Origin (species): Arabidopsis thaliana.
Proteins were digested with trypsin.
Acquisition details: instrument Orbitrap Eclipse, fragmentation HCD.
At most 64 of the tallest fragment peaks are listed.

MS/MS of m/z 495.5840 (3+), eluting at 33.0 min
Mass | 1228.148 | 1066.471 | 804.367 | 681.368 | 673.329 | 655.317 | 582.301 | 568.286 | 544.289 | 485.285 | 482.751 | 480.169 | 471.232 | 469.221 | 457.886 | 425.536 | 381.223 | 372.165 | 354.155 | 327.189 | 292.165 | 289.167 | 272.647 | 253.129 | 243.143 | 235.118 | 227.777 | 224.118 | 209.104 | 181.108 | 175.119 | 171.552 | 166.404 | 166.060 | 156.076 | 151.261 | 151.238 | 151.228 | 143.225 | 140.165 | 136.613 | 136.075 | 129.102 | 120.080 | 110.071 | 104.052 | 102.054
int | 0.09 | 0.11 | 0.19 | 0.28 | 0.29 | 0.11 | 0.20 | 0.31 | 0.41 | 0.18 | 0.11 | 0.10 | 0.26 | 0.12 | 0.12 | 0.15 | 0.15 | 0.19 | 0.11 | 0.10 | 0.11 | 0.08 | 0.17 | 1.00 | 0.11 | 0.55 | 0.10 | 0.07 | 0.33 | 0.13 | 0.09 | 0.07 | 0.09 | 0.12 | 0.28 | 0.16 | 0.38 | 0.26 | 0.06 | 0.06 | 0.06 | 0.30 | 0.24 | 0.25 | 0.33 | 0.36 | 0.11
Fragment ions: 253.13 -> y(2), 235.12 -> y(2)-H2O, 544.29 -> y(4), 104.05 -> imm M, 209.10 -> HA internal, 110.07 -> imm H, 568.29 -> PHAYV internal, 136.08 -> imm Y, 673.33 -> y(5), 156.08 -> y(1), 681.37 -> b(6), 471.23 -> b(8)++, 582.30 -> b(5), 372.17 -> HAY internal, 804.37 -> y(6), 272.65 -> y(4)++, 381.22 -> y(3), 425.54 -> y(10)+++, 181.11 -> HA-CO internal, 457.89 -> y(11)+++, 469.22 -> PHAY internal, 655.32 -> y(5)-H2O, 292.17 -> YK internal, 102.05 -> imm E
Candidate sequences:
1. LPHAYVMEYKPH 0.99
PTMs: none | Elemental formula: C70H101N17O17S | Monoisotopic mass: 1483.7282 Da | Precursor mass error: +1.3 ppm | Explained intensity: 68% | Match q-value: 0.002 | Measured neutral mass: 1483.730 Da